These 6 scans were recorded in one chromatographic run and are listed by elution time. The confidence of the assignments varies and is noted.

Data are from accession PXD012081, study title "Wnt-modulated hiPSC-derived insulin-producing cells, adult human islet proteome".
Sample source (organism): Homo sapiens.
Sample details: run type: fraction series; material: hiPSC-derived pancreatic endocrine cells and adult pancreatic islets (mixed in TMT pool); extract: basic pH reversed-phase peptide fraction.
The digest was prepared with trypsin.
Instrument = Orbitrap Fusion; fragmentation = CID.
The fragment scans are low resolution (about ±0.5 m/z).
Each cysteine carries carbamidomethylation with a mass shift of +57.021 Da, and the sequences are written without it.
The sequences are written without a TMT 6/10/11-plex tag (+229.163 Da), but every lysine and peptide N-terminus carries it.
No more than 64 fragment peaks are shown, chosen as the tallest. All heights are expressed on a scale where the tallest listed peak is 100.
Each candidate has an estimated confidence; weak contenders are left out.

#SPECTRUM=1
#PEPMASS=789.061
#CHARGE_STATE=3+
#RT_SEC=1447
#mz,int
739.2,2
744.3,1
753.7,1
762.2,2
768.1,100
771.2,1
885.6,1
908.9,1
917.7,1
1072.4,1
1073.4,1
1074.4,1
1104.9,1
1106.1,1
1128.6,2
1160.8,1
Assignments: -
Proposed sequence: no peptide assigned

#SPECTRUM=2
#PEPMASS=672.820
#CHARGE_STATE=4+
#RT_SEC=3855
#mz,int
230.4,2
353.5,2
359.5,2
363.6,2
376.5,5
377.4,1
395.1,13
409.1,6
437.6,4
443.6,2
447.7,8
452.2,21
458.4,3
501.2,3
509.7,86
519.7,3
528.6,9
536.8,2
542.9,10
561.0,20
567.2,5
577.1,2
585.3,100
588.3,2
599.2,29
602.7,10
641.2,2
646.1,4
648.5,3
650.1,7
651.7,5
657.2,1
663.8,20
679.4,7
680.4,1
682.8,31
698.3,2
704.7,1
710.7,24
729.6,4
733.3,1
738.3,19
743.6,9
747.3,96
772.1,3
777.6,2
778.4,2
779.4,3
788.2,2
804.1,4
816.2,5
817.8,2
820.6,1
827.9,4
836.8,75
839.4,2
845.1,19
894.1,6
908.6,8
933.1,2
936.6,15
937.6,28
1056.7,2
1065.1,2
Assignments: y1 = 376.5; y1+i = 377.4; y6^2 = 452.2; b2-18 = 501.2; y7^2 = 509.7; b8^2 = 599.2; y9^2 = 602.7; b9^2 = 663.8; b3 = 679.4; b3+i = 680.4; y10^2 = 682.8; b16^3 = 710.7; y11-17^2 or y11-18^2 = 738.3; b10^2 = 743.6; y11^2 = 747.3; b4 = 816.2; b12^2 = 836.8; b13^2 = 894.1; y14^2 = 908.6; b16^2 = 1065.1
Proposed sequence: ECCHGD[Dehydrated]LLECADDRADLAK
Estimated confidence: favoured
Other possibilities: ECCHGDLLE[Dehydrated]CADDRADLAK (outside chance)
The peaks do not settle the modification site.

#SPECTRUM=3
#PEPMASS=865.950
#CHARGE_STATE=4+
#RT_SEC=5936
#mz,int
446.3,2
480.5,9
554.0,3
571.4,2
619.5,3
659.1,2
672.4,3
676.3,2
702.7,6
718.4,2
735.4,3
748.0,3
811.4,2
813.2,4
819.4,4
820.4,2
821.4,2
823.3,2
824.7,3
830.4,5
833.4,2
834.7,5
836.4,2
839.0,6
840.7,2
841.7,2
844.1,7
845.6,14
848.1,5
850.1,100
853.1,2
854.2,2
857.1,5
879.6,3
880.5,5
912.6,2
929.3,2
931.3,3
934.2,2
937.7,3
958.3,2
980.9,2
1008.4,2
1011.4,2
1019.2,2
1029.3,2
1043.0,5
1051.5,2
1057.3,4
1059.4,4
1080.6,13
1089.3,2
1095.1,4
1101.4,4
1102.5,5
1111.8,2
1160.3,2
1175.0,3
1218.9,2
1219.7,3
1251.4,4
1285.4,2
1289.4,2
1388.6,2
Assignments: b4^2 = 480.5; y8 = 845.6; y15^2 = 937.7; b6-18 = 1219.7; y20^2 = 1251.4
Proposed sequence: KQEDFMTTM[Oxidation]DANEEKINAVVETGR picked at isotope +1
Estimated confidence: probable
Other possibilities: KQEDFM[Oxidation]TTMDANEEKINAVVETGR picked at isotope +1 (outside chance)
The peaks do not settle the modification site.

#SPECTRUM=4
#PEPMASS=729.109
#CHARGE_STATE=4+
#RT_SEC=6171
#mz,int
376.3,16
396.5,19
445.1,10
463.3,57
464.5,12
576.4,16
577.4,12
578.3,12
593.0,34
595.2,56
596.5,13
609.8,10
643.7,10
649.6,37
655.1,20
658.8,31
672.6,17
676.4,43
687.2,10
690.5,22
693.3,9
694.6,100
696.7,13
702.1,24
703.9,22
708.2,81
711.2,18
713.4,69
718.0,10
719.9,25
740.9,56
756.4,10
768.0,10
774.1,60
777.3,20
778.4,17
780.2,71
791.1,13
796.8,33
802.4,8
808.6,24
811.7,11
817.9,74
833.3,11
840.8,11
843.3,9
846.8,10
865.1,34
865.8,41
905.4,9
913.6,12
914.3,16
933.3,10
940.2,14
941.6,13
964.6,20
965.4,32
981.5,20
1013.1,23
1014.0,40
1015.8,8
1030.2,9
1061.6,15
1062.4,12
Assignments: y1 = 376.3; y2 = 463.3; y2+i = 464.5; y3 = 576.4; y8^2 = 593.0; b3 = 595.2; b4-18 or y15^3 = 676.4; y4 = 690.5; b4 = 694.6; y17^3 = 740.9; y18^3 = 774.1; y5 = 777.3; b12^2 = 796.8; y12^2 = 843.3; b13^2 = 865.8; b14^2 = 914.3; y14^2 = 965.4; y16^2 = 1062.4
Proposed sequence: SYDVPPPPM[Oxidation]EPDHPFYSNISK with a sodium ion in place of a proton (+21.982 Da); the site is not settled
Estimated confidence: uncertain
Other possibilities: SYDVPPPP[Oxidation]MEPDHPFYSNISK with a sodium ion in place of a proton (+21.982 Da) (unlocalised) (outside chance); SYDVPPPPMEP[Oxidation]DHPFYSNISK and a sodium ion in place of a proton (+21.982 Da), position not fixed by the fragments (outside chance); SYDVPPP[Oxidation]PMEPDHPFYSNISK, carrying a sodium ion in place of a proton (+21.982 Da) at an undetermined site (outside chance)
The peaks do not settle the modification site.

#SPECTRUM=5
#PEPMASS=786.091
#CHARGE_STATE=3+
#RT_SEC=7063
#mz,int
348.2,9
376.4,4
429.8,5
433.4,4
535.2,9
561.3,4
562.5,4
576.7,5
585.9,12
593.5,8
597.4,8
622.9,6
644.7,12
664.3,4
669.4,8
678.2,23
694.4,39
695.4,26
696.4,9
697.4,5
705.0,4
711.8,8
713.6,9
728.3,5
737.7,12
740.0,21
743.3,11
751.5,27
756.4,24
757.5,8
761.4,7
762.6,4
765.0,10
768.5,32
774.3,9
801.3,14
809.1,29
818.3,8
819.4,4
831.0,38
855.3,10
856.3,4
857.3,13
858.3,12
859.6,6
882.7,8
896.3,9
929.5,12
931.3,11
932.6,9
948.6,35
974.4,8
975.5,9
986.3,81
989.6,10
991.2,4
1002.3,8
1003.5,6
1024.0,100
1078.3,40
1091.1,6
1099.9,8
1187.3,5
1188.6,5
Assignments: b8^2 = 535.2; b3 = 561.3; y9^2 = 644.7; b11^2 = 678.2; y10^2 = 713.6; b5-18 = 743.3; b12^2 = 751.5; y4 = 756.4; y4+i = 757.5; b5 = 761.4; b13^2 or b6-17 = 801.3; b6 = 818.3; b6+i = 819.4; y5 = 855.3; y5+i = 856.3; b14^2 = 882.7; b7 = 931.3; y6 = 1002.3
Proposed sequence: FIAAEGIHTGQFVYCGK
Estimated confidence: secure

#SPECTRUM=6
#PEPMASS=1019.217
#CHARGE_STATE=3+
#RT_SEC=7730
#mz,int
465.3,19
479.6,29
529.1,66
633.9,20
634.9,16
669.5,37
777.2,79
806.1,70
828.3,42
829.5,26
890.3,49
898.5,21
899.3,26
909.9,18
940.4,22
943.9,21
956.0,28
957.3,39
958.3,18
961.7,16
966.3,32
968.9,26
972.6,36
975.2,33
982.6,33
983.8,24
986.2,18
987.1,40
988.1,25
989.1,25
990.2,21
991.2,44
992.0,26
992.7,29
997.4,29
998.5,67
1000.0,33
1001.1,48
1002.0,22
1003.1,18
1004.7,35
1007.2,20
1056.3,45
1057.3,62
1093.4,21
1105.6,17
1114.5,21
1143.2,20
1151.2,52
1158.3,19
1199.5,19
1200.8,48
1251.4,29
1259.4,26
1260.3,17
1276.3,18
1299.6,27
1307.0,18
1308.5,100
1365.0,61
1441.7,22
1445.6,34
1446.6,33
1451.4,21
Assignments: y10^2 or b6^2 = 529.1; b8^2 = 633.9; b9^2 = 669.5; b12^2 = 806.1; y8 = 828.3; b14^2 = 899.3; y25^3 = 909.9; b5-17 or b15-18^2 = 940.4; b5 = 957.3; b5+i = 958.3; b16^2 = 1000.0; y10 = 1057.3; b18-18^2 = 1105.6; b18^2 = 1114.5; b19^2 = 1143.2; y11 = 1158.3; b20^2 = 1199.5; y12 = 1259.4; y12+i = 1260.3; y24^2 = 1307.0; b25^2 = 1441.7; y14 = 1445.6; y14+i = 1446.6
Proposed sequence: VDKGVVPLAGTDGETTTQGLD[Dehydrated]GLSER
Estimated confidence: outside chance
Other possibilities: VDKGVVPLAGTDGETTTQGLDGLS[Dehydrated]ER (outside chance); VDKGVVPLAGTDGET[Dehydrated]TTQGLDGLSER (outside chance); VDKGVVPLAGTDGETT[Dehydrated]TQGLDGLSER (outside chance)
The peaks do not settle the modification site.